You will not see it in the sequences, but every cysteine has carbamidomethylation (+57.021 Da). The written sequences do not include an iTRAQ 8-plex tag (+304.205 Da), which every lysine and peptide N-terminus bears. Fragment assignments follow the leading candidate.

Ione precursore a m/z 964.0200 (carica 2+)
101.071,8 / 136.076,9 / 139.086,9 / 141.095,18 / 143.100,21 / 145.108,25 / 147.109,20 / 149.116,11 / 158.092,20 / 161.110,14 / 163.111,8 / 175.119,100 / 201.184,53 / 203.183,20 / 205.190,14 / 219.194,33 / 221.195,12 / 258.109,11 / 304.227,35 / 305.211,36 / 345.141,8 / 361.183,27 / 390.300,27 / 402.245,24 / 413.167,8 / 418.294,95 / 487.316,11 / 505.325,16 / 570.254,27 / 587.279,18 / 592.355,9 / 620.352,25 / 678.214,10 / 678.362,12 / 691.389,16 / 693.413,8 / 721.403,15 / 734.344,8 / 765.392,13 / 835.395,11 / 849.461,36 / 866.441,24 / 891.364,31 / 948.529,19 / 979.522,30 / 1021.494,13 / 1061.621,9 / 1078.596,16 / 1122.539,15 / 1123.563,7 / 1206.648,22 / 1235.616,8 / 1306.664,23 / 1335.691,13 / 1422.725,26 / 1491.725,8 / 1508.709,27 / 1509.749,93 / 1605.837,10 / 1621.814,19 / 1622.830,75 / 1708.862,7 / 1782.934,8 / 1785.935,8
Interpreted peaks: 175.119 -> y1 +R, 402.245 -> y3 +QV, 678.362 -> y5 +FE, 765.392 -> y6 +S, 866.441 -> y7 +T, 979.522 -> y8 +L, 1078.596 -> y9 +V, 1206.648 -> y10 +Q, 1335.691 -> y11 +E, 1422.725 -> y12 +S, 1509.749 -> y13 +S, 418.294 -> b1 +L, 505.325 -> b2 +S, 592.355 -> b3 +S, 721.403 -> b4 +E, 849.461 -> b5 +Q, 948.529 -> b6 +V, 1061.621 -> b7 +L, 158.092 -> y1-NH3, 1491.725 -> y13-H2O, 487.316 -> b2-H2O, 390.300 -> a1, 693.413 -> a4, 258.109 -> internal EQ, 345.141 -> internal SEQ, 101.071 -> immonium Q, 305.211 -> tag ion
Peptide call: LSSEQVLTSFEQVR 99%
Mods: only the fixed ones
Theoretical neutral mass: 1926.0365 Da
Precursor mass error: -5.7 ppm
Bonds covered: 11 of 13
Protein: Uncharacterized protein (PTTT1_LOCUS3322, A0A8J9SY05)
Position in protein: 329-342
Organism: Phaeodactylum tricornutum
Neutral mass: 1926.025 Da
Residues the ladder does not order: F10-E11, Q12-V13

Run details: Taxon: Phaeodactylum tricornutum. The sample: material: cells. Proteins were digested with trypsin. Instrument | LTQ Orbitrap Velos.